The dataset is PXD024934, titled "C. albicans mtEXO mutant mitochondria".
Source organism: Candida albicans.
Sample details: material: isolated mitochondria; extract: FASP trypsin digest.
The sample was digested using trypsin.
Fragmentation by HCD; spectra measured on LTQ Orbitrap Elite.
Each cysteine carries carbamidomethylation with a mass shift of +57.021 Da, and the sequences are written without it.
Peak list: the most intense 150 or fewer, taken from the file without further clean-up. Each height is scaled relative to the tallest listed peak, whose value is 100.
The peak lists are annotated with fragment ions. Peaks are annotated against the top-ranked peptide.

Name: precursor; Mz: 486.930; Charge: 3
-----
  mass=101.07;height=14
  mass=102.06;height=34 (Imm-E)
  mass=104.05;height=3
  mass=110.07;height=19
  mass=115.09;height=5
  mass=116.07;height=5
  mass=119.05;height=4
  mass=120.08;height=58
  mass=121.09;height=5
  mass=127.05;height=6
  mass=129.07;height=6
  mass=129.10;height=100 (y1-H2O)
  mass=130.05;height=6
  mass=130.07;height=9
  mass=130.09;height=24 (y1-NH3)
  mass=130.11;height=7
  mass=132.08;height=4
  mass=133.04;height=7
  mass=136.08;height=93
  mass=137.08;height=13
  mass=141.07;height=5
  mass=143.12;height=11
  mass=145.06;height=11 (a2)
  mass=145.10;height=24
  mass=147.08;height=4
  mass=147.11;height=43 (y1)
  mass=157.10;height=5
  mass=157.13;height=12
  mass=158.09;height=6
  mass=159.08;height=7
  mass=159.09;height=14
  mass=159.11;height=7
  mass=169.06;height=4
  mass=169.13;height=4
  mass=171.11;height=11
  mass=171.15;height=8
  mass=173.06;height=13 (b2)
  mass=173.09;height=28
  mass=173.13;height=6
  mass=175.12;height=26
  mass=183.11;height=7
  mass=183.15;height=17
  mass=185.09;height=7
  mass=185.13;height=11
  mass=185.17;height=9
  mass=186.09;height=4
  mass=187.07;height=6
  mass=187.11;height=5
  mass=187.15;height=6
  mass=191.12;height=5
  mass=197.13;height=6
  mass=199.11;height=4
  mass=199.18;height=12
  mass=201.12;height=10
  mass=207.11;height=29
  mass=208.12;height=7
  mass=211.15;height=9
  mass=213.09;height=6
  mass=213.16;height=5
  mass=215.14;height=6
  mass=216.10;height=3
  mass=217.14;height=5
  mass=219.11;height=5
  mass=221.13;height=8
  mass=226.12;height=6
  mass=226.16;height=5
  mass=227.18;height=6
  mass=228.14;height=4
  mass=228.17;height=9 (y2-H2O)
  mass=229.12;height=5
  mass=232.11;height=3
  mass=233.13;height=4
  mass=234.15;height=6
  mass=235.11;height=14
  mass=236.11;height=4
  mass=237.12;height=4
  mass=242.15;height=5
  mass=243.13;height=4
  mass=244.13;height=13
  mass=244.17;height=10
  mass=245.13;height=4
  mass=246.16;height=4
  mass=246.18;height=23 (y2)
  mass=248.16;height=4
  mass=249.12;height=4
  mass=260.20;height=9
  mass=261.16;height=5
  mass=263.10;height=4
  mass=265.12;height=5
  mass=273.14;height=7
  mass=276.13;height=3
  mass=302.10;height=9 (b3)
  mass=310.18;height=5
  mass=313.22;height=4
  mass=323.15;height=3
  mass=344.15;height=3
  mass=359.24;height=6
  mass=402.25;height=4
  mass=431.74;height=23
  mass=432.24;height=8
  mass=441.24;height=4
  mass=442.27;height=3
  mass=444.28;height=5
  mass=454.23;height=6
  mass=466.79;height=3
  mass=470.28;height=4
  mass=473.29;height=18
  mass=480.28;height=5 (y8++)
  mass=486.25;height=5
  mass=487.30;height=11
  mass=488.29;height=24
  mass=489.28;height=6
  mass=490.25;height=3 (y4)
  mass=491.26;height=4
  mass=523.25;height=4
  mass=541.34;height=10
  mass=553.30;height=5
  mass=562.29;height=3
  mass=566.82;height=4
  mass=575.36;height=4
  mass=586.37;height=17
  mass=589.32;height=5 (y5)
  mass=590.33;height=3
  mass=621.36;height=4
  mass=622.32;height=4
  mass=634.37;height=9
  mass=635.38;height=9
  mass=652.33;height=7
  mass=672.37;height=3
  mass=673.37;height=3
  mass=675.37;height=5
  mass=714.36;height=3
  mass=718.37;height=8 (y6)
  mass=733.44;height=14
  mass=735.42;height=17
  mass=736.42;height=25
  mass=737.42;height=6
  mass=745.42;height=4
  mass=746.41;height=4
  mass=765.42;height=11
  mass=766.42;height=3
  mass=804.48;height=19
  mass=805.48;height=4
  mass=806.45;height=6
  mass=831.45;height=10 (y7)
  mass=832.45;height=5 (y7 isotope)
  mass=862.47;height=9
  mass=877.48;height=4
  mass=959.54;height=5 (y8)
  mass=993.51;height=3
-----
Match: DGEVVKIEVEDVK 90%
Calculated mass: 1457.7613 Da
Matched intensity: 21%
Backbone bonds with an ion: 9 of 12
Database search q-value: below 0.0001
Neutral mass: 1457.768 Da